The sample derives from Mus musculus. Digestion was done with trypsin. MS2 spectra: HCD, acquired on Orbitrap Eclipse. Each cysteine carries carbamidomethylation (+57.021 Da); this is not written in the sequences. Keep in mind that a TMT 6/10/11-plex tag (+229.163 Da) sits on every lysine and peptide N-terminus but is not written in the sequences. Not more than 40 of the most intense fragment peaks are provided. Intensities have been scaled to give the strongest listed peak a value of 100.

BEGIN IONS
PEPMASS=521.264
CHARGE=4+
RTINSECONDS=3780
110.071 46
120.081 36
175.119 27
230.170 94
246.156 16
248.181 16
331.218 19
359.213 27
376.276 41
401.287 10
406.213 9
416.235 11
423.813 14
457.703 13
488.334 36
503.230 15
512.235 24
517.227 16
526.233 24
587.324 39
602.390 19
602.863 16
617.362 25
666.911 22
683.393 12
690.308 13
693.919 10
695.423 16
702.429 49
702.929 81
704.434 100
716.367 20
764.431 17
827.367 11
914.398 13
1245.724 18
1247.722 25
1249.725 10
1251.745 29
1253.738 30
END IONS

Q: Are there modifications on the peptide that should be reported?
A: None to report.

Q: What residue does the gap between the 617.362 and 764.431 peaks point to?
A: They sit 147.069 apart, and that matches phenylalanine (F) (residue mass 147.068).

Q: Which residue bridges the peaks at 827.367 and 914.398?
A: The match is serine (S): gap 87.031, residue mass 87.032.

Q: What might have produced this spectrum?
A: ADNCHSHPAVFSEILR
Certainty: 99%

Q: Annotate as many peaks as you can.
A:
mz,ion
110.071,Imm-H
120.081,Imm-F
175.119,y1
230.170,whole tag
401.287,y3
416.235,b2
457.703,b6++
517.227,b7-H2O++
526.233,b7++
617.362,y5
690.308,b4
764.431,y6
827.367,b5
914.398,b6

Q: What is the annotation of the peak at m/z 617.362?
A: m/z 617.362 is labelled y5, which refers to the last 5 residues (SEILR), charge 1+.

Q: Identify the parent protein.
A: Platelet endothelial cell adhesion molecule (Pecam1, Q08481), residues 467 to 482.